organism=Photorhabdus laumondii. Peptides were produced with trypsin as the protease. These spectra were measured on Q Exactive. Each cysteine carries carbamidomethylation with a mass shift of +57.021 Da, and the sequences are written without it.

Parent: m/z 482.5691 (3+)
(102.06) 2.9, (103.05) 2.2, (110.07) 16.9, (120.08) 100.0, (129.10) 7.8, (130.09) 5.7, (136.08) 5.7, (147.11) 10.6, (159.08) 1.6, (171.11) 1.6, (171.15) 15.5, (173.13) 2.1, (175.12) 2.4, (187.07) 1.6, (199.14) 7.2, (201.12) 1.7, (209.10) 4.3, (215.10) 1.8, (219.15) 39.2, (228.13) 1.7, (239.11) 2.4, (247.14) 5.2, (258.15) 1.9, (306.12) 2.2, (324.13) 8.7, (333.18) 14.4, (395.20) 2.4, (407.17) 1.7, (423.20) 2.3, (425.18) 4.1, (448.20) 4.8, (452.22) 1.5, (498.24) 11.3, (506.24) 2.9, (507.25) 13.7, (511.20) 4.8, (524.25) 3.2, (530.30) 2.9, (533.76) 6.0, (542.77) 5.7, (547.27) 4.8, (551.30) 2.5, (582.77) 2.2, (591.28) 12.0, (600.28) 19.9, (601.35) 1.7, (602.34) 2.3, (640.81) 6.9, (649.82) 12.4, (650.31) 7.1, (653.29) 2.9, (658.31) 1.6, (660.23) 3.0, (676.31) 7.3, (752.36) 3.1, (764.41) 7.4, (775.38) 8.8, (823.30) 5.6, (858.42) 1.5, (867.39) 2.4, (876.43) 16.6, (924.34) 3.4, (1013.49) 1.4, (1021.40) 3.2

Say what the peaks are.
147.11 y1
333.18 y3
448.20 y4
547.27 y5
676.31 y6
775.38 y7
876.43 y8
1013.49 y9
507.25 y9 2+
542.77 y10 2+
600.28 y11 2+
649.82 y12 2+
247.14 b2
129.10 y1-H2O
130.09 y1-NH3
258.15 y2-H2O
658.31 y6-H2O
858.42 y8-H2O
498.24 y9-H2O 2+
533.76 y10-H2O 2+
591.28 y11-H2O 2+
640.81 y12-H2O 2+
219.15 a2
159.08 internal DA-CO
173.13 internal TV-CO
187.07 internal DA
201.12 internal TV
209.10 internal AH
215.10 internal VD
239.11 internal HT
324.13 internal DAH
423.20 internal VDAH
425.18 internal DAHT
102.06 E immonium
110.07 H immonium
120.08 F immonium
650.31 y12 2+ isotope

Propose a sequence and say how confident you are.
FVDAHTVEVN(+0.98)GEK
Confidence in the match: 99%